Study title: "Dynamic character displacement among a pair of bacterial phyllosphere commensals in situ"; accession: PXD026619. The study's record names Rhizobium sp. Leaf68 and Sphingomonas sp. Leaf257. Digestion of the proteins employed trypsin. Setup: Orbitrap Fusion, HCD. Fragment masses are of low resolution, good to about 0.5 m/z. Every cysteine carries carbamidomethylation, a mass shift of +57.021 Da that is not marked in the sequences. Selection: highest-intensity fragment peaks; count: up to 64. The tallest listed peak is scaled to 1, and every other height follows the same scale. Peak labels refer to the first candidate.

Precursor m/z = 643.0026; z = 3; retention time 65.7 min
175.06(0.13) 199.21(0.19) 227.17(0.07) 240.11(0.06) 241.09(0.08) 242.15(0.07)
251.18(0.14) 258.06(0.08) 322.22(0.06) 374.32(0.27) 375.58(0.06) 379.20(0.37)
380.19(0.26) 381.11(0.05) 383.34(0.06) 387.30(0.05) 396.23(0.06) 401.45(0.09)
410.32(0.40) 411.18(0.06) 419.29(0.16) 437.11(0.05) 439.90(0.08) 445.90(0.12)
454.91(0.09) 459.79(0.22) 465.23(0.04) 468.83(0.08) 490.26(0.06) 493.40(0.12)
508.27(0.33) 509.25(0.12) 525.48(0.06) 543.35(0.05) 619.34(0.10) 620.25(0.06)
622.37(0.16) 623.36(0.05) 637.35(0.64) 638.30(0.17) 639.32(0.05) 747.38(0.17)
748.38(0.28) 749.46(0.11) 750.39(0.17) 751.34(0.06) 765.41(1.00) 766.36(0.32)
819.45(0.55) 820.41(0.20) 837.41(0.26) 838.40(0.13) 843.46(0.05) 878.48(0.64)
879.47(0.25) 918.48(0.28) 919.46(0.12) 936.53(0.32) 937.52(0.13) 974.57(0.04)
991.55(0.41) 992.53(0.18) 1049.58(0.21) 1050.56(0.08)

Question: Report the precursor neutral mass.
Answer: M = (m/z − 1.00728) × 3 = 1925.986 Da.

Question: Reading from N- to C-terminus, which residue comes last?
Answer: That is arginine (R).

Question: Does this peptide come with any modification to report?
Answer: No, there is none to report.

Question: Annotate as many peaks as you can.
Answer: y1 175.06 | y2 322.22 | y3 379.20 | y4 508.27 | y5 637.35 | y6 765.41 | y6²⁺ 383.34 | y7 878.48 | y7²⁺ 439.90 | y8 991.55 | b2 251.18 | b4 493.40 | b5 622.37 | b6 750.39 | b7 837.41 | b7²⁺ 419.29 | b8 936.53 | b8²⁺ 468.83 | b9 1049.58 | b9²⁺ 525.48 | y4-H2O 490.26 | y5-H2O 619.34 | y6-H2O 747.38 | y6-NH3 748.38 | y8-NH3 974.57 | b7-H2O 819.45 | b8-H2O 918.48 | b8-H2O²⁺ 459.79 | y4 M+1 509.25 | b5 M+1 623.36 | y5 M+1 638.30 | y6-NH3 M+1 749.46 | b6 M+1 751.34 | y6 M+1 766.36 | b7 M+1 838.40 | y7 M+1 879.47 | b8-H2O M+1 919.46 | b8 M+1 937.52 | y8 M+1 992.53 | b9 M+1 1050.56

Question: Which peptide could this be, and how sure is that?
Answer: LHEIEQSVLIQEEGFR - confident, 99%

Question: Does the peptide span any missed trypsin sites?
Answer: It has none.

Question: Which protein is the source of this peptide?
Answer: ATP-dependent Clp protease proteolytic subunit (HKX05_14780, A0A7Y7QVY6, Sphingomonas sanguinis), residues 138 to 153; number of other genes with the same peptide: 4.

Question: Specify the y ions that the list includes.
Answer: y1, y2, y3, y4, y5, y6, y7 and y8.

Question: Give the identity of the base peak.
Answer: Ion y6 is the peak at m/z 765.41: the last 6 residues (QEEGFR), charge 1+.